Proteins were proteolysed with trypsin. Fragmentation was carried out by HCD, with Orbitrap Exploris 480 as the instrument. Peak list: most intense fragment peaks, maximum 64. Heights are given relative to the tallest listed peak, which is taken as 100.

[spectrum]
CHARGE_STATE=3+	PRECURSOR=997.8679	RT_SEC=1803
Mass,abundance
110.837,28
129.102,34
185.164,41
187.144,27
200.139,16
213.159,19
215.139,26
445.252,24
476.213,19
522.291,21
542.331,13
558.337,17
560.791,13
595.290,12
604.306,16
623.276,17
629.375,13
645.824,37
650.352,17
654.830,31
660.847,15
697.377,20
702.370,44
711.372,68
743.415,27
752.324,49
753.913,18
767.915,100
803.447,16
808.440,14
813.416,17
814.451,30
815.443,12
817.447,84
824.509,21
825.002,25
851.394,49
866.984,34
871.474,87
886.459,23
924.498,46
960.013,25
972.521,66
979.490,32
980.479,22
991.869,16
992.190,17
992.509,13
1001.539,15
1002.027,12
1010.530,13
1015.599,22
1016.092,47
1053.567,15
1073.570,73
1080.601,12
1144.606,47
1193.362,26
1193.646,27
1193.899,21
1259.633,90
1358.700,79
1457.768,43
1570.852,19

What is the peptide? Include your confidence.
TLAKQDASAPHSTLLVVDATTGANALAQAR
Estimated confidence: confident
Alternatives: none found

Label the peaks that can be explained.
445.252  y4
558.337  y5
629.375  y6
743.415  y7
814.451  y8
871.474  y9
972.521  y10
1073.570  y11
1144.606  y12
1259.633  y13
1358.700  y14
1457.768  y15
1570.852  y16
1053.567  y21++
215.139  b2
542.331  b5
886.459  b9
560.791  b11++
604.306  b12++
654.830  b13++
711.372  b14++
767.915  b15++
817.447  b16++
866.984  b17++
924.498  b18++
960.013  b19++
1010.530  b20++
645.824  b13-H2O++
702.370  b14-H2O++
808.440  b16-H2O++
1001.539  b20-H2O++
1002.027  b20-NH3++
187.144  a2
991.869  prec-H2O+++
992.190  prec-NH3+++
185.164  internal-LV-CO
200.139  internal-AK
213.159  internal-LV

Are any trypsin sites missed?
1 skipped, after K4.

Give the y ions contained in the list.
y4, y5, y6, y7, y8, y9, y10, y11, y12, y13, y14, y15, y16 and y21.

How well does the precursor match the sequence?
theoretical_mz=997.8668; error=+1.1 ppm.

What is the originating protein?
Signal recognition particle-docking protein FtsY (Amuc_0425, B2UNF1), residues 192 to 221.